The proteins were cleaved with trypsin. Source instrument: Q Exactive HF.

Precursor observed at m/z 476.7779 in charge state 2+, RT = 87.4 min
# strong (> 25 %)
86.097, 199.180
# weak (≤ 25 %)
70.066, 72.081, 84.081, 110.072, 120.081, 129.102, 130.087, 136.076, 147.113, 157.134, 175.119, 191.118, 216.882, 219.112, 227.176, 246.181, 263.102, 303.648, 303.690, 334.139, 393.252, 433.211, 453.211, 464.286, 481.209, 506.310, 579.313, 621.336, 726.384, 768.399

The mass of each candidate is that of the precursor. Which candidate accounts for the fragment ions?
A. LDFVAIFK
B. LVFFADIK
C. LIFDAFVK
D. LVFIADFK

C, LIFDAFVK.

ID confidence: 99%
Assigned peaks:
immonium V	72.081
immonium K-NH3	84.081
immonium L/I	86.097
immonium F	120.081
y1-H2O+	129.102
y1-NH3+	130.087
y1+	147.113
internal AF-CO	191.118
a2+	199.180
internal AF	219.112
b2+	227.176
y2+	246.181
internal FD	263.102
internal FDA	334.139
y3+	393.252
internal DAFV	433.211
y4+	464.286
internal FDAF	481.209
y5+	579.313
y6+	726.384